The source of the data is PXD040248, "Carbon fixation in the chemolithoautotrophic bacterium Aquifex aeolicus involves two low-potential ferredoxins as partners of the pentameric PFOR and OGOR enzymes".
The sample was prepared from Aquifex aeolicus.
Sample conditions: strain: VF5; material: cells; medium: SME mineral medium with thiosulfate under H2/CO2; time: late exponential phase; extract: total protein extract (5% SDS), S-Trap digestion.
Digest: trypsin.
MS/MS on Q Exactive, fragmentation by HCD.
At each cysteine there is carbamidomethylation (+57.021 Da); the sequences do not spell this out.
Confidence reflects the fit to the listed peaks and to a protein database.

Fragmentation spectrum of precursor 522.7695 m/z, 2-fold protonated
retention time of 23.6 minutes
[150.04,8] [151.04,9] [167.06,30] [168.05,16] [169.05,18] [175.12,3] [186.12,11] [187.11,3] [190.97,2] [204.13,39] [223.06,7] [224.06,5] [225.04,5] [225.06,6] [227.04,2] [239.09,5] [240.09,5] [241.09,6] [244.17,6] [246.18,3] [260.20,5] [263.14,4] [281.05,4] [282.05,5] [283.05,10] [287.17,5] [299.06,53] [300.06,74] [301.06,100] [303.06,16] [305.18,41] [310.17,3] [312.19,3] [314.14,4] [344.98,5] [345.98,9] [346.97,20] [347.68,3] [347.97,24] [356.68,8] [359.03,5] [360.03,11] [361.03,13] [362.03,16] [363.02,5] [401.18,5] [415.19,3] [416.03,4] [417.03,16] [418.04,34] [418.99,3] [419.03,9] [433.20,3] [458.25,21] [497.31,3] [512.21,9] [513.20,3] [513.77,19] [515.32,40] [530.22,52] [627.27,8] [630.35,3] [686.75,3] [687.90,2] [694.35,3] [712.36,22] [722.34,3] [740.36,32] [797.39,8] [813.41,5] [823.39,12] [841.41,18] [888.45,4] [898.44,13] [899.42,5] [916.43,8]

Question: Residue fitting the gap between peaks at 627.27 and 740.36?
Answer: It works out to 113.09, which fits leucine or isoleucine (L/I) (residue mass 113.08).

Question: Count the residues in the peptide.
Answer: Its length is 9 residues.

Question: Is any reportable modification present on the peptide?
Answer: Negative.

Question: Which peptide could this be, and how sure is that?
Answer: {"EERDPITGK": "99%"}

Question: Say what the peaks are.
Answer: b4 (530.22), y3 (305.18), y5 (515.32), y2 (204.13), b6 (740.36), a6 (712.36), y8²⁺ (458.25), parent-H2O²⁺ (513.77), b7 (841.41), b7-H2O (823.39), y2-H2O (186.12), b4-H2O (512.21), b5 (627.27), y3-H2O (287.17), internal ERD (401.18), a7 (813.41), b5²⁺ (314.14), internal PIT (312.19), b6-H2O (722.34), y2-NH3 (187.11), y5-H2O (497.31), b3 (415.19), y6 (630.35)